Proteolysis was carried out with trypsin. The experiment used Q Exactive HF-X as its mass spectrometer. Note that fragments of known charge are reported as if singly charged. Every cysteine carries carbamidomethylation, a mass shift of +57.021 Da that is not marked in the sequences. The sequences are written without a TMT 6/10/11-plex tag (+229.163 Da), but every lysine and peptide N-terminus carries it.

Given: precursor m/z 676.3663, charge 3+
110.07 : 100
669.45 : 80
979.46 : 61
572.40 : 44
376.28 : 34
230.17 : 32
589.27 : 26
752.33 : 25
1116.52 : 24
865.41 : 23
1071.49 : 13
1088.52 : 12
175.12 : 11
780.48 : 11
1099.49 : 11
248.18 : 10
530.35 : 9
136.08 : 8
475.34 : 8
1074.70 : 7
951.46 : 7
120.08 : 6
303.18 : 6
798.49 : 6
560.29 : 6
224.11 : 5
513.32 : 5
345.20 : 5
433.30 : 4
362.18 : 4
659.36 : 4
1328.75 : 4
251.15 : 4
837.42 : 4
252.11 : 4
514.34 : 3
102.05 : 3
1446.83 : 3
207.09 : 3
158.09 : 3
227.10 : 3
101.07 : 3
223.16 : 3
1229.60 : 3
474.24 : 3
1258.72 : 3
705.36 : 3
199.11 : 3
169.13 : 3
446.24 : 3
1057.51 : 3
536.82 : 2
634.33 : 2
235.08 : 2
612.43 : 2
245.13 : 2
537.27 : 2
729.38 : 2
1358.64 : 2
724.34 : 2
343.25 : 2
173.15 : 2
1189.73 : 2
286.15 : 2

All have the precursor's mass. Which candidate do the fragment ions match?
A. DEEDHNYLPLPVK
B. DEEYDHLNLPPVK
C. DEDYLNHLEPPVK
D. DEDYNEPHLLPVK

Candidate C. b and y ion matches: 5 for A, 7 for B, 14 for C and 7 for D.

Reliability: 99%
What each peak is: 110.07 (immonium H), 669.45 (y4), 979.46 (b6), 572.40 (y3), 376.28 (y1), 230.17 (cleaved tag), 589.27 (b3), 752.33 (b4), 1116.52 (b7), 865.41 (b5), 1088.52 (a7), 780.48 (y5-18), 1099.49 (b7-17), 136.08 (immonium Y), 475.34 (y2), 951.46 (a6), 798.49 (y5), 224.11 (NH-28 internal), 345.20 (b1), 251.15 (HL internal), 837.42 (a5), 252.11 (NH internal), 102.05 (immonium E), 227.10 (EP internal), 223.16 (HL-28 internal), 1229.60 (b8), 474.24 (b2), 199.11 (EP-28 internal), 446.24 (a2), 1358.64 (b9), 724.34 (a4)